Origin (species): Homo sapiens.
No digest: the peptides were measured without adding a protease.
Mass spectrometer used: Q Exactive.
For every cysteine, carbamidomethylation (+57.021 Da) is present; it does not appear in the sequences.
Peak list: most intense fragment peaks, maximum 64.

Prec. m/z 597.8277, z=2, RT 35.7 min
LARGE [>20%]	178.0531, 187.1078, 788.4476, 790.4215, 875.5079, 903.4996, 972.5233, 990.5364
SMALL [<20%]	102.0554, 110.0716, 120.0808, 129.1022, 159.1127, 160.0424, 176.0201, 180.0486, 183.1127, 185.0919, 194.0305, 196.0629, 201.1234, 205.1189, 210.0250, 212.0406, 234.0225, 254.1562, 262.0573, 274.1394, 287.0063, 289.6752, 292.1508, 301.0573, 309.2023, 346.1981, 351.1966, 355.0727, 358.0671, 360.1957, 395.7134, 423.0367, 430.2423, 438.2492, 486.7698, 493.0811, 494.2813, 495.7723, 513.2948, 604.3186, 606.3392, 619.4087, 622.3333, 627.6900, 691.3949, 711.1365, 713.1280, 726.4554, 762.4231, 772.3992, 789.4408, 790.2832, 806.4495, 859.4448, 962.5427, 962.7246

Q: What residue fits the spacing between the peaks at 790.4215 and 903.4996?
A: Difference 113.0781, in line with leucine or isoleucine (L/I) (residue mass 113.0841).

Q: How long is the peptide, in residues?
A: The peptide has 12 residues.

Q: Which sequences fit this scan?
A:
1. [+42.0106]-AAPRPSPAISVS: 99%

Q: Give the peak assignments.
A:
- y2, 205.12
- y3, 292.15
- b2, 185.09
- b4, 438.25
- b6, 622.33
- b7^2, 360.20
- b8, 790.42
- b8^2, 395.71
- b9, 903.50
- b10, 990.54
- b10^2, 495.77
- y2-18, 187.11
- y3-18, 274.14
- b6-18, 604.32
- b10-18, 972.52
- b10-18^2, 486.77
- a8, 762.42
- a9, 875.51
- a10, 962.54
- int. IS-18, 183.11
- int. IS, 201.12
- int. PRPSPA, 606.34